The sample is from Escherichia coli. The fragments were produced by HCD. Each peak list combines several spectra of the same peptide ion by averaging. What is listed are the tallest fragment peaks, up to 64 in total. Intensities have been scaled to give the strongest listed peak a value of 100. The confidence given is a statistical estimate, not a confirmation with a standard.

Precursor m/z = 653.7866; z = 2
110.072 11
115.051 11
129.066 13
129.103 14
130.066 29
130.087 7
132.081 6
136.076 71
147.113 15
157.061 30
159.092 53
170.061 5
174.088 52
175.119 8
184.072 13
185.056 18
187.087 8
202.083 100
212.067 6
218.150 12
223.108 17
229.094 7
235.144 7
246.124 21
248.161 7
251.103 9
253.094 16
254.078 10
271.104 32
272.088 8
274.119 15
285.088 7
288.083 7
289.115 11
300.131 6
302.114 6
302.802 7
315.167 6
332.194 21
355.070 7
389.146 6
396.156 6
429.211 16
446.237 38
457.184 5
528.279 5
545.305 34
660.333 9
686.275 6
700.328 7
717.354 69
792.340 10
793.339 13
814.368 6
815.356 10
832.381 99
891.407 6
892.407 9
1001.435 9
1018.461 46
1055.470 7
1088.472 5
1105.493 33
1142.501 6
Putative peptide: NSSWDGDVNNAK
Probability correct: 99%
Modifications: none | Molecular formula: C53H79N17O22 | Calculated monoisotopic mass: 1305.5586 Da | Intensity explained: 70% | Order not shown by the fragments: N1-S2
Annotation:
110.072 11 none
115.051 11 none
129.066 13 none
129.103 14 y1-H2O
130.066 29 none
130.087 7 y1-NH3
132.081 6 none
136.076 71 none
147.113 15 y1
157.061 30 none
159.092 53 imm W
170.061 5 none
174.088 52 a2
175.119 8 none
184.072 13 b2-H2O
185.056 18 b2-NH3
187.087 8 none
202.083 100 b2
212.067 6 none
218.150 12 y2
223.108 17 none
229.094 7 internal-NN
235.144 7 none
246.124 21 internal-SW-CO
248.161 7 none
251.103 9 none
253.094 16 none
254.078 10 none
271.104 32 b3-H2O
272.088 8 b3-NH3
274.119 15 internal-SW
285.088 7 none
288.083 7 internal-DGD
289.115 11 b3
300.131 6 internal-NNA
302.114 6 internal-WD
302.802 7 none
315.167 6 y3-NH3
332.194 21 y3
355.070 7 none
389.146 6 internal-SWD
396.156 6 none
429.211 16 y4-NH3
446.237 38 y4
457.184 5 b4-H2O
528.279 5 y5-NH3
545.305 34 y5
660.333 9 y6
686.275 6 none
700.328 7 y7-NH3
717.354 69 y7
792.340 10 none
793.339 13 none
814.368 6 y8-H2O
815.356 10 y8-NH3
832.381 99 y8
891.407 6 none
892.407 9 none
1001.435 9 y9-NH3
1018.461 46 y9
1055.470 7 none
1088.472 5 y10-NH3
1105.493 33 y10
1142.501 6 none